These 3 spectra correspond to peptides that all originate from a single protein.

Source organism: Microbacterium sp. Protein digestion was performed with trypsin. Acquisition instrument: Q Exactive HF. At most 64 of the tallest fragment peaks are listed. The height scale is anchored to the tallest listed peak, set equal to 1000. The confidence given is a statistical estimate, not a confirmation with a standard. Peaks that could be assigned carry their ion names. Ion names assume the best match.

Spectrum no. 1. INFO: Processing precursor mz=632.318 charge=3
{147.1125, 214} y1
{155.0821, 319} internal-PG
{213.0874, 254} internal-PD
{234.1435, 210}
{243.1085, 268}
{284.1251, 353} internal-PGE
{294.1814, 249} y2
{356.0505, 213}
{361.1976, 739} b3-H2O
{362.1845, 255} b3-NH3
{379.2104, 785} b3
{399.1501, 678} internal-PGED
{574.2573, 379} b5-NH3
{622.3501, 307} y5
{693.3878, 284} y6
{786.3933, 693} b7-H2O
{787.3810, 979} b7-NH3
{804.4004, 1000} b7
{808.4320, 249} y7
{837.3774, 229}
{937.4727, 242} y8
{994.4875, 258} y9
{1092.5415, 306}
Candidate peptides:
#1 QLHPDVNPGEDAAEKFK	99%

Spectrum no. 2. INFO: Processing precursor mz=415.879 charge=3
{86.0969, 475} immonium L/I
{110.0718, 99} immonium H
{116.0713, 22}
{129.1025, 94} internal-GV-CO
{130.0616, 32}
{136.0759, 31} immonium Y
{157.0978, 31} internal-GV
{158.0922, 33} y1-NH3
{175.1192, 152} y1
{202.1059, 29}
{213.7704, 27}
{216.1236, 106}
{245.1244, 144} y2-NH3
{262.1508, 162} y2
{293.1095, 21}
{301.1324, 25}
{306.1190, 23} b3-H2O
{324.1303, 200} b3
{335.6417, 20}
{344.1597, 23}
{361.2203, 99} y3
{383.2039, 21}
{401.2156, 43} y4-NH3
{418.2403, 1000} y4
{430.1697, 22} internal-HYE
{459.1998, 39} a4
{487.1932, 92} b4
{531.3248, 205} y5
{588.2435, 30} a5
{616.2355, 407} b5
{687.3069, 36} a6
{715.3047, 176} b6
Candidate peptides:
#1 ADHYEVLGVSR	99%

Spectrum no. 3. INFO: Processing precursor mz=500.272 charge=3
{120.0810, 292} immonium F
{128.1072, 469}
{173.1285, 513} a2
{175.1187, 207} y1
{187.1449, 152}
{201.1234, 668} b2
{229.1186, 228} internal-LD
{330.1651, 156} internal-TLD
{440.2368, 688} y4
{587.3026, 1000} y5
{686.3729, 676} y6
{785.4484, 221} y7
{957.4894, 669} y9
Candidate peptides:
#1 VTLDLGDVVFGAHR	99%

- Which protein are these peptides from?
  Molecular chaperone DnaJ (dnaJ, A0ACD4BAN5, Microbacterium maritypicum).

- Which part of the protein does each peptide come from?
  ADHYEVLGVSR (2-12), QLHPDVNPGEDAAEKFK (29-45), VTLDLGDVVFGAHR (115-128).

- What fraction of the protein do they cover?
  They account for 42 of the protein's 371 residues (11%).